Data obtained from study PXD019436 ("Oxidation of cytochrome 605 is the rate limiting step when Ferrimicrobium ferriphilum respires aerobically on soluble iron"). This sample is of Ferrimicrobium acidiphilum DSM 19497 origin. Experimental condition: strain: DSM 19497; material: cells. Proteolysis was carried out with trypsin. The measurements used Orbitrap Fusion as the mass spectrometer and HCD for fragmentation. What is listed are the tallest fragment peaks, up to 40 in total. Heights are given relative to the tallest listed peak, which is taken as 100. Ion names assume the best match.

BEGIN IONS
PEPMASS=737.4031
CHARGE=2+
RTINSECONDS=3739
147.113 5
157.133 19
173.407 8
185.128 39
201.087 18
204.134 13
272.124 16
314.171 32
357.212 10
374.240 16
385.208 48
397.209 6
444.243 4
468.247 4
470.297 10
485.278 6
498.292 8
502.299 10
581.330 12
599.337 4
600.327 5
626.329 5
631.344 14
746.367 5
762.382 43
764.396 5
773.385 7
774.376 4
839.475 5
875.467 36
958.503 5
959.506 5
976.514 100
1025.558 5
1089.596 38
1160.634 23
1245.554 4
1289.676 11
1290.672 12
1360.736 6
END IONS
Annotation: 147.113 (y1 +K), 204.134 (y2 +G), 374.240 (y4 +GL), 502.299 (y5 +Q), 631.344 (y6 +E), 762.382 (y7 +M), 875.467 (y8 +L), 976.514 (y9 +T), 1089.596 (y10 +I), 1160.634 (y11 +A), 1289.676 (y12 +E), 185.128 (b2 +LA), 314.171 (b3 +E), 385.208 (b4 +A), 498.292 (b5 +I), 599.337 (b6 +T), 357.212 (y4-NH3), 958.503 (y9-H2O), 581.330 (b6-H2O), 157.133 (a2), 470.297 (a5), 201.087 (internal-AE), 272.124 (internal-AEA), 959.506 (y9-H2O isotope), 1290.672 (y12 isotope)
Peptide: LAEAITLMEQGLGK (99%)
Calculated monoisotopic mass: 1472.7909 Da; Mass error: +0.5 ppm; Matched intensity: 87%; Backbone bonds with an ion: 11 of 13; From protein: Uncharacterized protein (FEAC_02160, A0A0D8FY12); Protein positions: 273-286; Organism: Ferrimicrobium acidiphilum; Neutral mass: 1472.792 Da; Residues the ladder does not order: L1-A2, G11-L12